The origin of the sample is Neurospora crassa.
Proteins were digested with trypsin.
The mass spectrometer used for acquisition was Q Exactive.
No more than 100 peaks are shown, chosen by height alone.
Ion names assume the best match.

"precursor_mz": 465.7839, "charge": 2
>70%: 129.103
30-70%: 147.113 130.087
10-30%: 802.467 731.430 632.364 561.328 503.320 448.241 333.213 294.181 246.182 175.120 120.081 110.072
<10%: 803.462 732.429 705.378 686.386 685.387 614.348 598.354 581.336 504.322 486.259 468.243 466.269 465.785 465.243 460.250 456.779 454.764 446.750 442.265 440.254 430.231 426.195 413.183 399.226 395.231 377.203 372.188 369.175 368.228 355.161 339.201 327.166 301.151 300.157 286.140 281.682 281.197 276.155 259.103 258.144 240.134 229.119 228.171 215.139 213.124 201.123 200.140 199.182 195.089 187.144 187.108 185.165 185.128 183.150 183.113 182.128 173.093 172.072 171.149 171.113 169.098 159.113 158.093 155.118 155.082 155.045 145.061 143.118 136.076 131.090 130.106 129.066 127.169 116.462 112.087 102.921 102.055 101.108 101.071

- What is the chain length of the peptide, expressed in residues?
  It has 9 residues.

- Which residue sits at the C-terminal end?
  Lysine (K).

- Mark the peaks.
  147.11: y1
246.18: y2
333.21: y3
503.32: y5
632.36: y6
731.43: y7
802.47: y8
200.14: b2
598.35: b6
685.39: b7
129.10: y1-H2O
130.09: y1-NH3
228.17: y2-H2O
215.14: y4-NH3++
614.35: y6-H2O
182.13: b2-H2O
183.11: b2-NH3
281.20: b3-H2O
468.24: b5-NH3
581.34: b6-NH3
101.11: a1
456.78: parent-H2O++
465.79: parent++
240.13: internal GLS-H2O
258.14: internal GLS
286.14: internal VEG
300.16: internal AVE
399.23: internal VEGL
102.06: immonium E
130.11: y1-H2O isotope
131.09: y1-NH3 isotope
504.32: y5 isotope
686.39: b7 isotope
732.43: y7 isotope

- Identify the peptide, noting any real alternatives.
  1. KAVEGLSVK [99%]